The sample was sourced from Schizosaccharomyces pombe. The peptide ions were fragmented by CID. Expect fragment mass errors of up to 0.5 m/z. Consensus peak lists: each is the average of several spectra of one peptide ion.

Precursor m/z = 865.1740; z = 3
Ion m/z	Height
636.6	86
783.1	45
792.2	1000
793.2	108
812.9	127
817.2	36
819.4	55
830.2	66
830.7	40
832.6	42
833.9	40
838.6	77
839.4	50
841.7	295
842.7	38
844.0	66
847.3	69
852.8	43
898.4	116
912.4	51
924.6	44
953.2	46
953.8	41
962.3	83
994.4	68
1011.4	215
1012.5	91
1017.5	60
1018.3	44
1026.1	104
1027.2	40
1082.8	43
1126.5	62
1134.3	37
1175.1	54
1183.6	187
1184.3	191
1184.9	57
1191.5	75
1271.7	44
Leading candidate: NIDSLQQIVPTIPHLPLNLVQLK
How sure: 99%
Elemental formula: C119H201N31O33 | Calculated monoisotopic mass: 2592.5003 Da | Matched intensity: 58% | Bond coverage: 9 of 22 | Protein: Uridine kinase (urk1, O74427) | Protein positions: 233-255
Explained peaks: y11++ (636.6) | y14++ (792.2) | y15++ (841.7) | y16++ (898.4) | b8+ (912.4) | y8+ (924.6) | y17++ (962.3) | b9+ (1011.4) | b9+ M+1 (1012.5) | y18++ (1026.1) | y19++ (1082.8) | y21++ (1183.6) | y11+ (1271.7)